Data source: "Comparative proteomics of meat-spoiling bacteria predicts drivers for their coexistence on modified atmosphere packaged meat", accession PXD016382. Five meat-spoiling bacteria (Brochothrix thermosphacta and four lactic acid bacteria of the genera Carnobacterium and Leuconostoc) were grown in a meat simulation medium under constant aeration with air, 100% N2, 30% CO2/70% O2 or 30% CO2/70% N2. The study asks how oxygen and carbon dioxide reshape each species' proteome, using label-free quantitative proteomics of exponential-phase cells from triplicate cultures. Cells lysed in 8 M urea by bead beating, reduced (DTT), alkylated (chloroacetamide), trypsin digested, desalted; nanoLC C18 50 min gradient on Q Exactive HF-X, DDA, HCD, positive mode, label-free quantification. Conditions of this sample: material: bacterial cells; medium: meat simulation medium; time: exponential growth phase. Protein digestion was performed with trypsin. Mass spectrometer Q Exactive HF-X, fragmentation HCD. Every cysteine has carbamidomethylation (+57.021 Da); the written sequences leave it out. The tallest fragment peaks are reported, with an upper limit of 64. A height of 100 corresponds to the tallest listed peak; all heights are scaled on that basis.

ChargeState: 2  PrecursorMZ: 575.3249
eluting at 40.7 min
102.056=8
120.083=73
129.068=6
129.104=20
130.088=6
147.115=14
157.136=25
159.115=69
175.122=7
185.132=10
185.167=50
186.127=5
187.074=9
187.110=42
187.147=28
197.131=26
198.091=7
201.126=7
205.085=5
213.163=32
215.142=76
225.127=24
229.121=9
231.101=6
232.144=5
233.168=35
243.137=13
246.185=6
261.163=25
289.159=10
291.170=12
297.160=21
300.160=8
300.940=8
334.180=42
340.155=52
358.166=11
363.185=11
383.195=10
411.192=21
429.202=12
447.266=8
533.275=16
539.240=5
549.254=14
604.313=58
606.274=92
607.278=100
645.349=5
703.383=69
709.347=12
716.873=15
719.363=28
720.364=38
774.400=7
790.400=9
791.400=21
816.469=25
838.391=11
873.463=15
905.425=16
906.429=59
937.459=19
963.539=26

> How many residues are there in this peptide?
It contains 11 residues.

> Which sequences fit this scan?
SVFLVANQSGK 0.99

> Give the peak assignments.
y1 (147.115), y3 (291.170), y5 (533.275), y6 (604.313), y7 (703.383), y8 (816.469), y9 (963.539), b2 (187.110), b3 (334.180), b4 (447.266), y1-H2O (129.104), y1-NH3 (130.088), y2-H2O (186.127), a2 (159.115), Imm-F (120.083)
Another precursor seems to contribute: EIDALGGEMGR/2 at m/z 574.28, with y1 (175.122), y2 (232.144), b2 (243.137), b3 (358.166), y3 (363.185), b4 (429.202), y5 (549.254), y6 (606.274), y7 (719.363), y8 (790.400), y9 (905.425)